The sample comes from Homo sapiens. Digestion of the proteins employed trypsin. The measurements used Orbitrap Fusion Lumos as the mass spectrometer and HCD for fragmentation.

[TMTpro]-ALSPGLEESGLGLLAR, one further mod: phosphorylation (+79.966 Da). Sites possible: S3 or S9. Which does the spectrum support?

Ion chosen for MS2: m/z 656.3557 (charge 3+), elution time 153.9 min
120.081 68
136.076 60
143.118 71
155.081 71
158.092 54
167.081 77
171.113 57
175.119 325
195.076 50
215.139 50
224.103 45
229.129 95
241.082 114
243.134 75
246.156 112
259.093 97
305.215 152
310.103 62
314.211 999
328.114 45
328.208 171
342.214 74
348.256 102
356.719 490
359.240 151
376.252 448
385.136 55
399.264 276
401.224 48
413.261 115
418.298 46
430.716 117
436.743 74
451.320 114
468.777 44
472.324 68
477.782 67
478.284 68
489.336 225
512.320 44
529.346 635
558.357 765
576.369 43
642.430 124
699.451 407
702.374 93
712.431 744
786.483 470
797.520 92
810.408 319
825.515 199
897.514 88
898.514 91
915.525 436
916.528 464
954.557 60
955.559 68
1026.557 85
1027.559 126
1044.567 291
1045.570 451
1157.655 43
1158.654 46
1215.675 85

S3 accounts for y8 at 786.483, b5 at 810.408 and y9 at 915.525, which S9 cannot do. Assigned site S3: [TMTpro]-ALS[Phospho]PGLEESGLGLLAR.

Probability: 99%
Peak assignments: [(143.118, "internal GL-CO"), (155.081, "internal PG"), (158.092, "y1-NH3"), (171.113, "internal GL"), (175.119, "y1"), (215.139, "internal LE-CO"), (229.129, "y2-NH3"), (241.082, "internal EE-H2O"), (243.134, "internal LE"), (246.156, "y2"), (259.093, "internal EE"), (305.215, "whole tag"), (342.214, "y3-NH3"), (348.256, "a1"), (359.240, "y3"), (376.252, "b1"), (472.324, "y4"), (489.336, "b2"), (512.320, "y5-NH3"), (529.346, "y5"), (558.357, "b3-H3PO4"), (642.430, "y6"), (699.451, "y7"), (712.431, "b5-H3PO4"), (786.483, "y8"), (810.408, "b5"), (825.515, "b6-H3PO4"), (897.514, "y9-H2O"), (898.514, "y9-H2O M+1"), (915.525, "y9"), (916.528, "y9 M+1"), (954.557, "b7-H3PO4"), (955.559, "b7-H3PO4 M+1"), (1026.557, "y10-H2O"), (1044.567, "y10"), (1157.655, "y11"), (1158.654, "y11 M+1")]